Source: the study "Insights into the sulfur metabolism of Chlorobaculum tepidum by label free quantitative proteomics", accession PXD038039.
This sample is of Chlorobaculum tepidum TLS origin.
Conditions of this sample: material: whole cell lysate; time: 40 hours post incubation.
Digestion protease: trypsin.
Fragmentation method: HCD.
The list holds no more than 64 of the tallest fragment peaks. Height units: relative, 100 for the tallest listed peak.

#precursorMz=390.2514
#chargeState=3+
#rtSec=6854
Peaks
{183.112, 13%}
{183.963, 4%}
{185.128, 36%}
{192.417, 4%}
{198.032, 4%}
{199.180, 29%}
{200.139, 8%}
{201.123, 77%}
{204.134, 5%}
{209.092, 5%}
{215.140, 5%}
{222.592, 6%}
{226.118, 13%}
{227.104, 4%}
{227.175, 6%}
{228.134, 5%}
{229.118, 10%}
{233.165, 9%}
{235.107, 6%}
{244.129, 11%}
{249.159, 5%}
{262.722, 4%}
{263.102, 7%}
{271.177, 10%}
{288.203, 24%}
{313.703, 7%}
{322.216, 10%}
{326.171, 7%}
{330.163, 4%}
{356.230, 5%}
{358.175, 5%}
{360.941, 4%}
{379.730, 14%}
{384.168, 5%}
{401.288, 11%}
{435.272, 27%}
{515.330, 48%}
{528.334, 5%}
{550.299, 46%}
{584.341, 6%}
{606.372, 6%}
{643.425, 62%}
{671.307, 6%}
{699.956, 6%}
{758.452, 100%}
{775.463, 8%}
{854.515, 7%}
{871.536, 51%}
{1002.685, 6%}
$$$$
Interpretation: IAIIDKNILR
Match confidence: firm, 99%
Formula: C53H97N15O14; Precursor mass error: -1.3 ppm; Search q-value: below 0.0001; Protein match: Transcription antitermination protein NusB (nusB, Q8KBS4); Order taken from the database: L9-R10
Ion assignments:
m/z 288.20: y2
m/z 401.29: y3
m/z 515.33: y4
m/z 643.43: y5
m/z 322.22: y5++
m/z 758.45: y6
m/z 379.73: y6++
m/z 871.54: y7
m/z 528.33: y9++
m/z 185.13: b2
m/z 271.18: y2-NH3
m/z 313.70: y5-NH3++
m/z 854.52: y7-NH3
m/z 199.18: int. II-CO
m/z 200.14: int. NI-CO
m/z 201.12: int. ID-CO
m/z 227.18: int. II
m/z 228.13: int. NI
m/z 229.12: int. ID
m/z 244.13: int. DK
m/z 356.23: int. KNI
m/z 358.18: int. DKN